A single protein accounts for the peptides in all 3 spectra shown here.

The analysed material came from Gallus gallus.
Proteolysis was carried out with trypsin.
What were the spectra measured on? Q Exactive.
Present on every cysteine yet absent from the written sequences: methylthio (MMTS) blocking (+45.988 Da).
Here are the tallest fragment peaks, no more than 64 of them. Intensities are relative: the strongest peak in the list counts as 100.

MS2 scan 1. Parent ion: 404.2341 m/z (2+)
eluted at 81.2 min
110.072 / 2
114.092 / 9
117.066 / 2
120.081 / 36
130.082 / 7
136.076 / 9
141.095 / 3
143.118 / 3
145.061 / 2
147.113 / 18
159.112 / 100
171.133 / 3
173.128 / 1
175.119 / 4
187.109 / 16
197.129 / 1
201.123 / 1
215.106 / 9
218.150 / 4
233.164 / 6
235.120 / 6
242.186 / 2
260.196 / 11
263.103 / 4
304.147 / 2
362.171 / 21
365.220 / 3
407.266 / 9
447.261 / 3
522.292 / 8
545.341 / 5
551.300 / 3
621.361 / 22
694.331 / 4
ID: SVVDFIK
Confidence: secure
Assigned peaks: 120.081 [immonium F], 147.113 [y(1)], 159.112 [a(2)], 187.109 [b(2)], 242.186 [y(2)-H2O], 260.196 [y(2)], 263.103 [internal-DF], 362.171 [internal-VDF], 407.266 [y(3)], 522.292 [y(4)], 621.361 [y(5)]

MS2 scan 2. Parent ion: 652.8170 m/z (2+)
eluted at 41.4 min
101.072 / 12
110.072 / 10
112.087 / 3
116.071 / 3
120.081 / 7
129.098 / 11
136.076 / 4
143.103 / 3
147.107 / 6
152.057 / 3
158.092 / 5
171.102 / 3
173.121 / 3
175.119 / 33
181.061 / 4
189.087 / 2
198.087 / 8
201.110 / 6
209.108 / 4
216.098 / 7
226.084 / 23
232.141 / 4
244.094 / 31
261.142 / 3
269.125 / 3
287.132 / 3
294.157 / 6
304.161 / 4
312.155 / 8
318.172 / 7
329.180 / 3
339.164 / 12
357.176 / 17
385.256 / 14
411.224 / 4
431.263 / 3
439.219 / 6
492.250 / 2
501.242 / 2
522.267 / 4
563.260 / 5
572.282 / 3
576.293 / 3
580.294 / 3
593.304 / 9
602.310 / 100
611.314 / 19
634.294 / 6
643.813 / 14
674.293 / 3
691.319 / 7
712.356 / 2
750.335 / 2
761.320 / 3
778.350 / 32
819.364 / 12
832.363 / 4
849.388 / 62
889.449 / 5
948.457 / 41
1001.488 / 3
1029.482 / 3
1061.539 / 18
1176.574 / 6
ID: QDIVASQQMER
Confidence: secure
Assigned peaks: 101.072 [a(1)], 112.087 [immonium R-NH3], 158.092 [y(1)-NH3], 175.119 [y(1)], 216.098 [a(2)], 226.084 [b(2)-H2O], 244.094 [b(2)], 287.132 [y(2)-NH3], 304.161 [y(2)], 329.180 [a(3)], 339.164 [b(3)-H2O], 357.176 [b(3)], 439.219 [b(4)-NH3], 522.267 [y(9)-H2O++], 563.260 [y(4)], 643.813 [precursor-H2O++], 674.293 [y(5)-NH3], 691.319 [y(5)], 761.320 [y(6)-NH3], 778.350 [y(6)], 832.363 [y(7)-NH3], 849.388 [y(7)], 948.457 [y(8)], 1061.539 [y(9)], 1176.574 [y(10)]

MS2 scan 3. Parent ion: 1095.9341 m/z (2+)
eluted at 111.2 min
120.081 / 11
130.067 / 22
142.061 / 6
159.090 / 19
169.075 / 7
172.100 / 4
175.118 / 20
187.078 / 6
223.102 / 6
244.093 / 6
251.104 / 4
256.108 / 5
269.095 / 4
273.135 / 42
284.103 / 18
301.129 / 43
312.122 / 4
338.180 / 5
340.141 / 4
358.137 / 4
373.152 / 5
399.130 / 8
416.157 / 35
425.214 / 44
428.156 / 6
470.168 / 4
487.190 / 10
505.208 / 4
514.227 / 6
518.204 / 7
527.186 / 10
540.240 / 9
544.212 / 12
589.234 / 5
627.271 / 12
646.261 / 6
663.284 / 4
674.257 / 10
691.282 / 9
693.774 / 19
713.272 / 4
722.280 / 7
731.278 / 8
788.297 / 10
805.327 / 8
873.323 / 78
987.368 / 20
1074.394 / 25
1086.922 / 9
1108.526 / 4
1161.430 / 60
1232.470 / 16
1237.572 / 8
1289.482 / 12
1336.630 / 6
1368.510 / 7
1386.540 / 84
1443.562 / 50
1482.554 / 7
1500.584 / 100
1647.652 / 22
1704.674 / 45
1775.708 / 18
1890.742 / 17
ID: NWDAGFGGPGASSNPCSDSYR
Confidence: secure
Assigned peaks: 120.081 [immonium F], 159.090 [immonium W], 175.118 [y(1)], 244.093 [internal-DAG], 251.104 [internal-SY], 273.135 [a(2)], 284.103 [b(2)-NH3], 301.129 [b(2)], 338.180 [y(2)], 373.152 [internal-WDA], 399.130 [b(3)-NH3], 416.157 [b(3)], 425.214 [y(3)], 470.168 [b(4)-NH3], 487.190 [b(4)], 514.227 [internal-PGASSN], 527.186 [b(5)-NH3], 540.240 [y(4)], 544.212 [b(5)], 627.271 [y(5)], 663.284 [a(6)], 674.257 [b(6)-NH3], 691.282 [b(6)], 693.774 [y(13)++], 713.272 [y(14)-H2O++], 722.280 [y(14)++], 731.278 [b(7)-NH3], 788.297 [b(8)-NH3], 805.327 [b(8)], 873.323 [y(7)], 987.368 [y(8)], 1074.394 [y(9)], 1086.922 [precursor-H2O++], 1161.430 [y(10)], 1232.470 [y(11)], 1289.482 [y(12)], 1386.540 [y(13)], 1443.562 [y(14)], 1500.584 [y(15)], 1647.652 [y(16)], 1704.674 [y(17)], 1775.708 [y(18)], 1890.742 [y(19)]

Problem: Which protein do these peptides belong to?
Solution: Carboxypeptidase A2 (CPA2, A0A8V0XSY3).

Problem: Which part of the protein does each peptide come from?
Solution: QDIVASQQMER (102-112), NWDAGFGGPGASSNPCSDSYR (256-276), SVVDFIK (288-294).

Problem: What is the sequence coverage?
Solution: 39 of its 419 residues (9%).